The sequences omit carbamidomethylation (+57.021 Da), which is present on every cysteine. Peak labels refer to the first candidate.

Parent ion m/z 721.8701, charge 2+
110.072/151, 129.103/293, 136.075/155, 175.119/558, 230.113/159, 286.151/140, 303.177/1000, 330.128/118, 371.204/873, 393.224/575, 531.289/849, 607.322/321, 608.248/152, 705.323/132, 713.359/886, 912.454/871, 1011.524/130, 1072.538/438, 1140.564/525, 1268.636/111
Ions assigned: {"175.119": "y1", "303.177": "y2", "531.289": "y4", "1072.538": "y9", "371.204": "b3", "912.454": "b8", "1011.524": "b9", "1140.564": "b10", "286.151": "y2-NH3", "713.359": "p-NH3^2"}
Possible identities: {"RVDQLNADVEQR": "90%"}
Mods: none; Theoretical neutral mass: 1441.7274 Da; Bond coverage: 5 of 11; Precursor neutral mass: 1441.726 Da

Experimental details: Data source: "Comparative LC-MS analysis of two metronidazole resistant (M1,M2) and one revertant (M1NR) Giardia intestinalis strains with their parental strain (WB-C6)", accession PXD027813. Species sampled: Giardia lamblia ATCC 50803. Conditions of this sample: material: trophozoite cells; medium: TYI-S-33; strain: WB-C6; genotype: parental, metronidazole sensitive. Digest: trypsin. For these measurements the instrument was Q Exactive Plus and fragmentation was done by HCD.